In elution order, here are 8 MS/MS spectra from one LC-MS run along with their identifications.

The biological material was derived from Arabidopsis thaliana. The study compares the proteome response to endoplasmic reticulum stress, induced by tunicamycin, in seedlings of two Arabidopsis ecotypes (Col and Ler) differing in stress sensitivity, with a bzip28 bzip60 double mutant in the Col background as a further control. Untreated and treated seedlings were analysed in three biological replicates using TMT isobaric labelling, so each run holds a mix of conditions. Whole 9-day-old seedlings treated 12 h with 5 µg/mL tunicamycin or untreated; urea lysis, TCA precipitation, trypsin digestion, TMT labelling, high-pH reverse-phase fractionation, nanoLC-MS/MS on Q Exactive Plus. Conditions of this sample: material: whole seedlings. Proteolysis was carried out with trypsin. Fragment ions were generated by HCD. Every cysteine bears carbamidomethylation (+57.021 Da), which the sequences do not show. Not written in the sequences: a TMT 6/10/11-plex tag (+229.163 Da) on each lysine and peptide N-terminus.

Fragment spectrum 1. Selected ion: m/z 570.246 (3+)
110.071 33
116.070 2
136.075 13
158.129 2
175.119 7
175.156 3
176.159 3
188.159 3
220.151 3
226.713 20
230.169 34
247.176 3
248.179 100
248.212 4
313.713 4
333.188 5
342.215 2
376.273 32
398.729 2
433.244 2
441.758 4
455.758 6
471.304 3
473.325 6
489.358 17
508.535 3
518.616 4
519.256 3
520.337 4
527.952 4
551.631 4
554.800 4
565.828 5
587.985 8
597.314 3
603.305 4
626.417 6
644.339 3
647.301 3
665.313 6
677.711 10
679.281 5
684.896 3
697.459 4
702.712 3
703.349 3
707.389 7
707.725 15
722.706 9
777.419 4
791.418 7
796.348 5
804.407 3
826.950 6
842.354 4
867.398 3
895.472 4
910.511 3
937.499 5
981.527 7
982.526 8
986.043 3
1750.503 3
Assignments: y1 +R (175.119), y3 +GT (333.188), y5 +AD (519.256), y6 +C (679.281), y7 +Y (842.354), b4 (665.313), b5 +M (796.348), b6 +A (867.398), b4-H2O (647.301), imm. Y (136.075), cleaved tag (230.169)
Top candidate: SCTSMAYCADGTR (prob. 0.90)
Intensity explained: 18%; Residues the ladder does not order: S1-S4, A9-D10, G11-T12

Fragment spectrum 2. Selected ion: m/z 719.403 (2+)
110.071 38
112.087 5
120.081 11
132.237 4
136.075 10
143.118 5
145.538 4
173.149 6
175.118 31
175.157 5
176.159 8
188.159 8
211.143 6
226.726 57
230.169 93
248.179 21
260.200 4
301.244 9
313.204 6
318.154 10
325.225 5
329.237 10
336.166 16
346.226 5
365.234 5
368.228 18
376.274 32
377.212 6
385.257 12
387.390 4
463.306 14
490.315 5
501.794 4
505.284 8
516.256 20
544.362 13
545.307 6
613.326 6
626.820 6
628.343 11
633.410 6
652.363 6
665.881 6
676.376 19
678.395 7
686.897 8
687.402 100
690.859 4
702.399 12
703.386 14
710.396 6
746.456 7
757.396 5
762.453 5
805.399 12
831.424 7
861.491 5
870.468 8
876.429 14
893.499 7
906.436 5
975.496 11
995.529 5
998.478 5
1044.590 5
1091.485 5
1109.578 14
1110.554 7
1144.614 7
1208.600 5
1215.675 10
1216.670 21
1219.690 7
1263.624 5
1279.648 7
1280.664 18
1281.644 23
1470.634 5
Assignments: y1 +K (376.274), y2 +S (463.306), y4 +AV (633.410), y5 +E (762.453), y6 +M (893.499), y8 +SE (1109.578), b1 +V (329.237), b3 +SE (545.307), b5 +ME (805.399), b6 +A (876.429), b7 +V (975.496), y3-H2O (544.362), a1 (301.244), precursor-H2O++ (710.396), cleaved tag (230.169)
Top candidate: VSEMEAVSK (prob. 0.99)
Intensity explained: 26%; Residues the ladder does not order: S2-E3

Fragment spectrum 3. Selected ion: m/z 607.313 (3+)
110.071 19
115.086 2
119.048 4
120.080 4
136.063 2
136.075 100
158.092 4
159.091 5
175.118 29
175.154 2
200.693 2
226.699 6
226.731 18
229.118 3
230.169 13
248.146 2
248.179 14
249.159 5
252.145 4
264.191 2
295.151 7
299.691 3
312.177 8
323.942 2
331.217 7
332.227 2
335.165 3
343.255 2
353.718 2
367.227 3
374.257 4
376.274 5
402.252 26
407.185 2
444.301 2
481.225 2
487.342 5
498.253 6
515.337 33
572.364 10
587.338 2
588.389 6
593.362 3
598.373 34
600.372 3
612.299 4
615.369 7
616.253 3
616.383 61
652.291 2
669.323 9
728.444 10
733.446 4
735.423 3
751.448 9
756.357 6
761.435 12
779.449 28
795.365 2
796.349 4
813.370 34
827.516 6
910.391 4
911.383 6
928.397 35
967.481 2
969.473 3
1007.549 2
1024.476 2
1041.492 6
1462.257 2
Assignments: y1 +R (175.118), y2 +H (312.177), y3 +W (498.253), y4 +N (612.299), y5 +G (669.323), y5++ (335.165), y6 +S (756.357), y7 +G (813.370), y7++ (407.185), y8 +D (928.397), y9 +I (1041.492), b1 +T (331.217), b2 +A (402.252), b3 +L (515.337), b4 +T (616.383), b5 +Y (779.449), b7 +ID (1007.549), y1-NH3 (158.092), y2-NH3 (295.151), y3-NH3 (481.225), y5-NH3 (652.291), y7-H2O (795.365), y7-NH3 (796.349), y8-H2O (910.391), y8-NH3 (911.383), b4-H2O (598.373), b5-H2O (761.435), a2 (374.257), a3 (487.342), a4 (588.389), a5 (751.448), internal ID (229.118), imm. H (110.071), imm. Y (136.075), imm. W (159.091), cleaved tag (230.169), b1 isotope (332.227)
Top candidate: TALTYIDGSGNWHR (prob. 0.99)
Intensity explained: 79%; Residues the ladder does not order: none

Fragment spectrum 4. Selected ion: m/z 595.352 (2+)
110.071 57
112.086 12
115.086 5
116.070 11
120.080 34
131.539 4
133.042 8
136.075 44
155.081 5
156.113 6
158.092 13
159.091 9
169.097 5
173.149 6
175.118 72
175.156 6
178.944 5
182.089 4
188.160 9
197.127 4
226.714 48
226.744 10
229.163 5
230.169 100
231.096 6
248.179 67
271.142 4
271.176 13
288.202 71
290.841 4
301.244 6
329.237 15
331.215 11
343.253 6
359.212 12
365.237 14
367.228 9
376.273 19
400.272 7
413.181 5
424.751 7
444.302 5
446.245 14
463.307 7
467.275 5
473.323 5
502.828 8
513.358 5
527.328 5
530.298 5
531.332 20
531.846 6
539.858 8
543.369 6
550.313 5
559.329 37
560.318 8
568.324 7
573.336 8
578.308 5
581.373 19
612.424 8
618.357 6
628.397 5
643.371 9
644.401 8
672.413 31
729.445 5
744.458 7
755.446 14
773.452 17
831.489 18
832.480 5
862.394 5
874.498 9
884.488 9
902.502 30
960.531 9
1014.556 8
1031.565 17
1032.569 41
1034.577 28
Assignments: y1 +R (175.118), y2 +L (288.202), y6 (744.458), y7 +S (831.489), b1 +E (359.212), b2 +S (446.245), b3 +L (559.329), b4 +I (672.413), b5 +T (773.452), b6 +E (902.502), y1-NH3 (158.092), y2-NH3 (271.176), b5-H2O (755.446), b6-H2O (884.488), a1 (331.215), a3 (531.332), a6 (874.498), imm. R-NH3 (112.086), cleaved tag (230.169), y7 isotope (832.480)
Top candidate: ESLITELR (prob. 0.99)
Intensity explained: 42%; Residues the ladder does not order: none

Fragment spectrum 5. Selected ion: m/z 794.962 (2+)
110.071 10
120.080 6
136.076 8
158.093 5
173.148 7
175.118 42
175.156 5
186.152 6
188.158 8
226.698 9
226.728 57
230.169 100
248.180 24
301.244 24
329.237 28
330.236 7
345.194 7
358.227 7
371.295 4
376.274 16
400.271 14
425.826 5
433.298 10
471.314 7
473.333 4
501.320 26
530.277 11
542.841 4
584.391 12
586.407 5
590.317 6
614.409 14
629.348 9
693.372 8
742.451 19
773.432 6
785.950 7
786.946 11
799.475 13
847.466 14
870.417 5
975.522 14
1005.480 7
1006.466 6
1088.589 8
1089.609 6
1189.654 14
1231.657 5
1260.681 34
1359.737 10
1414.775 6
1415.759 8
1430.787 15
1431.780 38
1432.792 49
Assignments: y1 +R (175.118), y6 (590.317), y9 +GLS (847.466), y10 +Q (975.522), y11 +I (1088.589), y12 +T (1189.654), y13 +A (1260.681), b1 +V (329.237), b2 +A (400.271), b3 +T (501.320), b4 +I (614.409), b5 +Q (742.451), b6 +G (799.475), b13 (1414.775), y1-NH3 (158.093), y8-NH3 (773.432), a1 (301.244), a3 (473.333), a4 (586.407), precursor-H2O++ (785.950), cleaved tag (230.169), b1 isotope (330.236), y11 isotope (1089.609), b13 isotope (1415.759)
Top candidate: VATIQGLSGTGSLR (prob. 0.99)
Intensity explained: 52%; Residues the ladder does not order: L7-S8, G9-L13

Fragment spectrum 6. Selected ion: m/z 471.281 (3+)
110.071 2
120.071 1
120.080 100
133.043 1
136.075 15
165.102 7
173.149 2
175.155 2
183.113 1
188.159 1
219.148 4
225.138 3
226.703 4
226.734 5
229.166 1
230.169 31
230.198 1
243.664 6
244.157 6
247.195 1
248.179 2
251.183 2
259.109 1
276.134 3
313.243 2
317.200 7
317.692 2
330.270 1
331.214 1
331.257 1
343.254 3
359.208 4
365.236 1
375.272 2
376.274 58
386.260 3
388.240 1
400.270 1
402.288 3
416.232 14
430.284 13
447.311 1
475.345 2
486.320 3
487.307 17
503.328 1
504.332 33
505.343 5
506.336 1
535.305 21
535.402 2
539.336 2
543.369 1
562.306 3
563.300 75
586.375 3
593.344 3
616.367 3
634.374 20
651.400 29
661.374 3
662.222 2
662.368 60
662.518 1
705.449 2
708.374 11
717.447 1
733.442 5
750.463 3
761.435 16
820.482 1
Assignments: y1 +K (376.274), y2 +Q (504.332), y3 +F (651.400), y4 +V (750.463), b1 +E (359.208), b2 +G (416.232), b3 +F (563.300), b4 +V (662.368), b5 +V (761.435), y2-H2O (486.320), y2-NH3 (487.307), y2-NH3++ (244.157), y3-NH3 (634.374), y3-NH3++ (317.692), y4-NH3 (733.442), a1 (331.214), a2 (388.240), a3 (535.305), internal FQ (276.134), imm. F (120.080), cleaved tag (230.169), y2 isotope (505.343)
Top candidate: EGFVVFQK (prob. 0.99)
Intensity explained: 78%; Residues the ladder does not order: none

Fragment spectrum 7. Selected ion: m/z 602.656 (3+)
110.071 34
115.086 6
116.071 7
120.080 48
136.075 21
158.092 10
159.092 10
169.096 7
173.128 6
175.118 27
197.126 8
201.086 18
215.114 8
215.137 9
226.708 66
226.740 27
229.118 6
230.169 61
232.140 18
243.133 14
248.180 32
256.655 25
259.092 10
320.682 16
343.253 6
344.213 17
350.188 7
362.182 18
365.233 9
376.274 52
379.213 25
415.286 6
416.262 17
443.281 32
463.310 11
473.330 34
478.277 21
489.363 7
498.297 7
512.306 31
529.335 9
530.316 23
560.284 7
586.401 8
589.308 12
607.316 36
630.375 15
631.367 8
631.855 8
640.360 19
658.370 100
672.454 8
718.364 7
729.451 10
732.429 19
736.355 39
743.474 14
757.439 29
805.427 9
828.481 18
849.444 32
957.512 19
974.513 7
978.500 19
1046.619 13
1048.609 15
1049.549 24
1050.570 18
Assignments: y1 +R (175.118), y2 +G (232.140), y3 +F (379.213), y4 +V (478.277), y5 +E (607.316), y6 +E (736.355), y7 +L (849.444), y8 +E (978.500), y9 +A (1049.549), b1 +N (344.213), b2 +V (443.281), b3 +S (530.316), b4 +Q (658.370), b5 +V (757.439), b6 +A (828.481), b7 +E (957.512), y1-NH3 (158.092), y2-NH3 (215.114), y3-NH3 (362.182), y5-H2O (589.308), y6-H2O (718.364), b3-H2O (512.306), b4-H2O (640.360), a2 (415.286), a4 (630.375), a5 (729.451), internal AE (201.086), internal EL-CO (215.137), internal EV (229.118), internal EL (243.133), internal EE (259.092), imm. F (120.080), cleaved tag (230.169), y9 isotope (1050.570)
Top candidate: NVSQVAELEEVFGR (prob. 0.99)
Intensity explained: 60%; Residues the ladder does not order: none

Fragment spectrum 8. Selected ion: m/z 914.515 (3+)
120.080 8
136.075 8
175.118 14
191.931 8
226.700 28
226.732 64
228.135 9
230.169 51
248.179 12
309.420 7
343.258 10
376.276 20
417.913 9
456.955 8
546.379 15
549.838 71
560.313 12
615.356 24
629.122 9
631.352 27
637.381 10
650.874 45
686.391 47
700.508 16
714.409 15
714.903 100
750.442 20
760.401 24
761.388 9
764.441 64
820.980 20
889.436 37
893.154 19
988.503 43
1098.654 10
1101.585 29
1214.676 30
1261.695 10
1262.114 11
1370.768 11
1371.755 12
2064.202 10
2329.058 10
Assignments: y1 +R (175.118), y6 (560.313), y7 +A (631.352), y8 +E (760.401), y9 +E (889.436), y10 +V (988.503), y11 +I (1101.585), y12 +L (1214.676), y14 +GV (1370.768), b1 +L (343.258), b2 +K (700.508), b5 +PWD (1098.654), b5++ (549.838), b6++ +M (615.356), b7++ +A (650.874), b8++ +A (686.391), b9++ +G (714.903), b10++ +V (764.441), b11++ +L (820.980), internal AGV (228.135), cleaved tag (230.169), y14 isotope (1371.755)
Top candidate: LKPWDMAAGVLIVEEAGGAVTR (prob. 0.99)
Intensity explained: 70%; Residues the ladder does not order: P3-D5, G17-T21